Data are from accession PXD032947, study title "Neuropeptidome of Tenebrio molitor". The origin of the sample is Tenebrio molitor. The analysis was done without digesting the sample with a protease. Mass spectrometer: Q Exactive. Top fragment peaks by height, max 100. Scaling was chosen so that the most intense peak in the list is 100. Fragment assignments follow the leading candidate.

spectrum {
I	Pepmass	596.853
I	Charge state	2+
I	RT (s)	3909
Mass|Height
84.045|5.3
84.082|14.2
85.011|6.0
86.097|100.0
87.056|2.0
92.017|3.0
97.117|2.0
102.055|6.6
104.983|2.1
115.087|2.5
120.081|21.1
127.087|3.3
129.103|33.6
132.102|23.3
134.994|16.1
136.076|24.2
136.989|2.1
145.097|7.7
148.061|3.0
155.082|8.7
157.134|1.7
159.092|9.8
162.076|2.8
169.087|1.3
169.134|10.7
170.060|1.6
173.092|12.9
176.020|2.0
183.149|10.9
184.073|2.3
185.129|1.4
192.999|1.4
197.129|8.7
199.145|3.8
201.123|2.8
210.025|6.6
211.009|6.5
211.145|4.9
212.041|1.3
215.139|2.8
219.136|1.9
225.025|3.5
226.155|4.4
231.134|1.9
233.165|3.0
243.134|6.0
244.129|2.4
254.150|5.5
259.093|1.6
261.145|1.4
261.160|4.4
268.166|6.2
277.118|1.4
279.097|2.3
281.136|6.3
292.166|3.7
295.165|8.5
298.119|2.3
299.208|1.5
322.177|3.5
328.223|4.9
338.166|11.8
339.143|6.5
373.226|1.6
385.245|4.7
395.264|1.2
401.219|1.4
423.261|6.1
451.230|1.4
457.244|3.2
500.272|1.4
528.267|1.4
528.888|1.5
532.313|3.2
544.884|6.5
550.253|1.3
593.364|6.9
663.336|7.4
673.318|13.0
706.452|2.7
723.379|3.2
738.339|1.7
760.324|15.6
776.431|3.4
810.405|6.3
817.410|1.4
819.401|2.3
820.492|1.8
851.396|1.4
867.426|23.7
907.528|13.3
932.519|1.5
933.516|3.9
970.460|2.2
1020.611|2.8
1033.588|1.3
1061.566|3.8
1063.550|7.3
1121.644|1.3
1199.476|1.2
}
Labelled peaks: {"y(1) +L": 132.102, "y(2) +Y": 295.165, "y(3) +K": 423.261, "y(5) +GL": 593.364, "y(6) +L": 706.452, "y(7) +N": 820.492, "y(8) +S": 907.528, "y(9) +L": 1020.611, "b(2) +AT": 173.092, "b(2)-H2O": 155.082, "b(3)-H2O": 268.166, "a(2)": 145.097, "internal-GLK": 299.208, "Imm-K-NH3": 84.082, "Imm-L/I": 86.097, "Imm-N": 87.056, "Imm-Y": 136.076}
Peptide: ATLSNLGLKYL, 99%
Monoisotopic mass: 1191.6863 Da
Bonds covered: 8 of 10
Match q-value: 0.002
Observed mass: 1191.691 Da